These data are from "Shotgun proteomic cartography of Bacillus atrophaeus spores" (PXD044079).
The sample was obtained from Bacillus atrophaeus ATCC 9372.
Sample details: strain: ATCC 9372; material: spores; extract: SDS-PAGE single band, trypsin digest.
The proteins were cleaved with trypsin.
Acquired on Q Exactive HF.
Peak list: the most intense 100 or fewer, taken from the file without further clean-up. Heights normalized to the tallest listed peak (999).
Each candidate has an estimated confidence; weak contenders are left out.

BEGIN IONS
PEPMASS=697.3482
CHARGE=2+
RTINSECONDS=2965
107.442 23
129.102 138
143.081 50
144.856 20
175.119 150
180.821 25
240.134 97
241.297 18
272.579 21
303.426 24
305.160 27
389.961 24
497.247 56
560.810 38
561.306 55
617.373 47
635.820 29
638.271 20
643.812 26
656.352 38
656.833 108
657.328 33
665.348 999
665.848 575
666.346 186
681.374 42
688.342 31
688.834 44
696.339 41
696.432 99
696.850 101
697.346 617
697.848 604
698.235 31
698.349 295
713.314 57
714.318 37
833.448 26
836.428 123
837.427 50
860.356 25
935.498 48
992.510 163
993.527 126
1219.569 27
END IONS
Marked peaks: [(175.119, "y_1"), (305.160, "y_2-17"), (497.247, "b_4"), (617.373, "y_5-64"), (665.348, "precursor-64^2+"), (665.848, "precursor-64^2+ 13C"), (666.346, "precursor-64^2+ 13C2"), (681.374, "y_5"), (688.342, "precursor-18^2+"), (688.834, "precursor-17^2+"), (697.346, "precursor^2+"), (697.848, "precursor^2+ 13C"), (698.349, "precursor^2+ 13C2"), (713.314, "b_6"), (714.318, "b_6 13C"), (833.448, "y_7-64"), (860.356, "b_7"), (1219.569, "b_10")]
Proposed sequence: RPQDTDM[Oxidation]VIFR
ID confidence: very likely, 90%
PTMs: oxidation on M7
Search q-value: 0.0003
Order not fixed by the main ion series: R1-D4, T5-D6, V8-F10